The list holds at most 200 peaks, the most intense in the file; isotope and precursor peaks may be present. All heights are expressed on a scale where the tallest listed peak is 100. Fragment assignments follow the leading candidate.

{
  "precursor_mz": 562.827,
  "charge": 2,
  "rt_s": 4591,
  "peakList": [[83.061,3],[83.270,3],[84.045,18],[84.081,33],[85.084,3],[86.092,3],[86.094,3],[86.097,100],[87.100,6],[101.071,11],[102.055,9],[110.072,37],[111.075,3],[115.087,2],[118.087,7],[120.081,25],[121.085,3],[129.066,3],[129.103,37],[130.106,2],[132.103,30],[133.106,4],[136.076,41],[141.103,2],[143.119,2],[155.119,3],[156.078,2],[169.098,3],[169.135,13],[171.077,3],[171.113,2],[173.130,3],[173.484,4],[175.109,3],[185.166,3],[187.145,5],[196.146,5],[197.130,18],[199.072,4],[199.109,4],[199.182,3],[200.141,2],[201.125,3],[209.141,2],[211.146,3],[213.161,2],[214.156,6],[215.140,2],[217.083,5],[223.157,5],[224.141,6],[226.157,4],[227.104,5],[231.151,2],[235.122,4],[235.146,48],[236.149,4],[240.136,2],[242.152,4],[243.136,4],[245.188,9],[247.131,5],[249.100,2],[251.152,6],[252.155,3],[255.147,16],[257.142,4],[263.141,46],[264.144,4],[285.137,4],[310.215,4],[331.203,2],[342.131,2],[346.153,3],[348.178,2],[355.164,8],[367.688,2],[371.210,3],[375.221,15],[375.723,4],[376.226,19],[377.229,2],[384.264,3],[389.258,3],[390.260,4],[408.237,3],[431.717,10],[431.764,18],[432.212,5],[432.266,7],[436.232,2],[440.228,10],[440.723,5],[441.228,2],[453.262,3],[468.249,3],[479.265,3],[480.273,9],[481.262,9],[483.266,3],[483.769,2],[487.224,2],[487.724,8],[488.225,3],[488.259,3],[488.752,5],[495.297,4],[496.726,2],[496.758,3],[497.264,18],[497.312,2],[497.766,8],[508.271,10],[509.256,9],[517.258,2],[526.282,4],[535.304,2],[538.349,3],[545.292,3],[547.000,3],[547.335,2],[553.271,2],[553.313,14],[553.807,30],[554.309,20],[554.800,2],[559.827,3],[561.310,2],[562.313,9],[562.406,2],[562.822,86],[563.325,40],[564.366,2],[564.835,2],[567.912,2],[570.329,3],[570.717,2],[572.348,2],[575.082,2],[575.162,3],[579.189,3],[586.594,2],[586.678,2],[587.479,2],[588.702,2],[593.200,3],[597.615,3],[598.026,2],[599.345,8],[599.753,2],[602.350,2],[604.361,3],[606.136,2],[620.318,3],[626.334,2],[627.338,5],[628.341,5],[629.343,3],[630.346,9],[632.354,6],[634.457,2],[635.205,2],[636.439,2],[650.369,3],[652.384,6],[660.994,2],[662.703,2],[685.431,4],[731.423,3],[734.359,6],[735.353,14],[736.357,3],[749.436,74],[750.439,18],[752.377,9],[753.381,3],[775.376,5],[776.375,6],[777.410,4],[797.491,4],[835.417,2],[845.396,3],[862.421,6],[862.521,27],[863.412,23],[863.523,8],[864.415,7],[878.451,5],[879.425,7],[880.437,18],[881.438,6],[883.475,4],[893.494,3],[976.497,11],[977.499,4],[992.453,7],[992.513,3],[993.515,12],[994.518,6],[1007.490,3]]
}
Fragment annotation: 84.045 imm. Q-NH3 | 86.097 imm. L/I | 87.100 imm. L/I isotope | 101.071 imm. Q | 110.072 imm. H | 111.075 imm. H isotope | 118.087 y(1) | 136.076 imm. Y | 143.119 int LG-CO | 169.135 int PV-CO | 171.113 int LG | 185.166 int VL-CO | 197.130 int PV | 211.146 int LP | 213.161 int VL | 235.146 a(2) | 236.149 a(2) isotope | 255.147 y(2) | 263.141 b(2) | 264.144 b(2) isotope | 310.215 int VLP | 375.221 y(7)^2+ | 375.723 y(7)^2+ isotope | 376.226 b(3) | 377.229 b(3) isotope | 431.764 y(8)^2+ | 432.266 y(8)^2+ isotope | 436.232 int LGQH | 440.228 y(4) | 441.228 y(4) isotope | 495.297 int PVLGQ | 553.313 y(5) | 572.348 b(5) | 632.354 int PVLGQH | 652.384 y(6) | 685.431 b(6) | 749.436 y(7) | 750.439 y(7) isotope | 862.521 y(8) | 863.523 y(8) isotope
Top candidate: YVLPVLGQHV
ID confidence: 0.99
Modifications: none
Calculated mass: 1123.6390 Da
Bonds covered: 7 of 9
Precursor neutral mass: 1123.639 Da

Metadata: Source organism: Homo sapiens. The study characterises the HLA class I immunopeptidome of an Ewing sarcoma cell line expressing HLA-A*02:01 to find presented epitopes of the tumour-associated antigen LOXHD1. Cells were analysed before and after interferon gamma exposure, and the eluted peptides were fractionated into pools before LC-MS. Experimental condition: run type: fraction series; strain: SK-N-MC expressing HLA-A*02:01; material: cells; health: Ewing sarcoma; treatment: interferon gamma; dose: 100 IU/mL; time: 24 h; extract: HLA class I peptides (bb7.2 immunoprecipitation); fraction: 6. No enzymatic digestion preceded the measurement of these peptides. MS instrument: Orbitrap Fusion | fragmentation: HCD.